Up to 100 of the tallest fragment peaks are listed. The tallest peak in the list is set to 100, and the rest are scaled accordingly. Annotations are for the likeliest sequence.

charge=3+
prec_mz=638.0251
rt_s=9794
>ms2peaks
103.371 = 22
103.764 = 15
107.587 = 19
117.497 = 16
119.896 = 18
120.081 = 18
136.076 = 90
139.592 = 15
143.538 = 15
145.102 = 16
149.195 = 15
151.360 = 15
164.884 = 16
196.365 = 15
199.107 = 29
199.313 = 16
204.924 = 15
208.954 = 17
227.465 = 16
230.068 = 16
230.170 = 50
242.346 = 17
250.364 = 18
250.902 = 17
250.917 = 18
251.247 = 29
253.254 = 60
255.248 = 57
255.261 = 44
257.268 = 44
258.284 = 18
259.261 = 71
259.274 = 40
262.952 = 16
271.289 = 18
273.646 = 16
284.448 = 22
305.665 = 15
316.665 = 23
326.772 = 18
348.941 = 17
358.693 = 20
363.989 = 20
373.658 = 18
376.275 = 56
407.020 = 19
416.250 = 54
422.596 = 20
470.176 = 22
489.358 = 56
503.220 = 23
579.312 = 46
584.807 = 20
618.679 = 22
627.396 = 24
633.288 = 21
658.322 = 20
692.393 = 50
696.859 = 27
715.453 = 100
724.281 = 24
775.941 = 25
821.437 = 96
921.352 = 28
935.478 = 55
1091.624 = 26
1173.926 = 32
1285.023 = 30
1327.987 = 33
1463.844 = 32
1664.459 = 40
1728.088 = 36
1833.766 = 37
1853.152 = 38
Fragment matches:
376.275  y1
489.358  y2
715.453  y4
1091.624  y7
416.250  b1
579.312  b2
692.393  b3
821.437  b4
935.478  b5
136.076  imm Y
230.170  tag ion
Assignment: [+229.1629]-WYLENVYPELK[+229.1629] [99%]
Mods: a TMT 6/10/11-plex tag on the N-terminus and a TMT 6/10/11-plex tag on K11; Chemical formula: C87[13C]8H140N16[15N]2O23; Cleavages seen: 8 of 10; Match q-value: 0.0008; Protein: Polypeptide N-acetylgalactosaminyltransferase (MGAL_10B045222, A0A8B6CLX0); Species: Mytilus galloprovincialis; Neutral mass: 1911.053 Da

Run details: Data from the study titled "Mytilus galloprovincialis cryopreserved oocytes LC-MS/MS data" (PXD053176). Sampled organism(s): Mytilus galloprovincialis. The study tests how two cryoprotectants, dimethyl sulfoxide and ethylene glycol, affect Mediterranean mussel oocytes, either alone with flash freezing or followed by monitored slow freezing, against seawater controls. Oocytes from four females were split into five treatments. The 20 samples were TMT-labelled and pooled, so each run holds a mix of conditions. Protein extraction, acetone precipitation, TCEP reduction, iodoacetamide alkylation, trypsin digestion, TMT10plex labelling, multiplexing and pre-fractionation into 8 fractions; LC-ESI-MS/MS on an LTQ Orbitrap Elite. Recorded for this sample: material: oocytes; multiplexed conditions: seawater control, DMSO 1.5 M, ethylene glycol 1.5 M, each cryoprotectant with flash freezing or monitored slow freezing; fraction: 6. Peptides were generated by digestion with trypsin. The mass spectrometer used for acquisition was LTQ Orbitrap Elite.